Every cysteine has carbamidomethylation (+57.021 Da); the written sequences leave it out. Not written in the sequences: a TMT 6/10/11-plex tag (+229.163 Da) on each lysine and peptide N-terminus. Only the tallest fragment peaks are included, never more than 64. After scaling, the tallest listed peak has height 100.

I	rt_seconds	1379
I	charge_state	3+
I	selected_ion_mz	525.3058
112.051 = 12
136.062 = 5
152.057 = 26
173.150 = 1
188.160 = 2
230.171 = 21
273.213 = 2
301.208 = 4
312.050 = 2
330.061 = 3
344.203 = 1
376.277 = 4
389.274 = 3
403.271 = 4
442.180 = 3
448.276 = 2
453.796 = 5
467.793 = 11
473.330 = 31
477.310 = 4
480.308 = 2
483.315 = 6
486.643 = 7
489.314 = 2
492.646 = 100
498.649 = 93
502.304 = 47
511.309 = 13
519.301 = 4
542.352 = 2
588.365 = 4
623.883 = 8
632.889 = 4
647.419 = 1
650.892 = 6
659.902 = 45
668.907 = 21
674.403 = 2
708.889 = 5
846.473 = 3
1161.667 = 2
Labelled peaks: {"376.277": "y1 +K", "473.330": "y2 +P", "301.208": "b1 +A", "448.276": "b2 +F", "403.271": "b3^2+ +K", "467.793": "b4^2+ +E", "542.352": "y3-H3PO4", "588.365": "y6-H3PO4^2+", "502.304": "b5-H3PO4^2+", "273.213": "a1", "492.646": "precursor-H3PO4^3+", "519.301": "precursor-H2O^3+", "230.171": "intact tag"}
Best match: AFKES(ph)PK (prob. 99%)
Mods: phosphorylation on S5; Precursor mass error: +4.5 ppm; Explained intensity: 45%; From protein: Proliferation marker protein Ki-67 (MKI67, P46013); Location: 2524-2530; Taxon: Homo sapiens; Neutral mass: 1572.896 Da; Order not shown by the fragments: none

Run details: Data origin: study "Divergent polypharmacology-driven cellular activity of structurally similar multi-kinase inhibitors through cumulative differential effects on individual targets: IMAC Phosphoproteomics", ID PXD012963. This one is from Homo sapiens. The study compares two structurally related multi-kinase inhibitors, foretinib and cabozantinib, in lung cancer cells to explain their different anticancer activity. This dataset holds IMAC phosphoproteomics of H1155 cells treated with either drug or DMSO in duplicate, with all six samples combined in one TMT 6-plex pool and split into fractions. Cleaved with trypsin. Instrument = Q Exactive.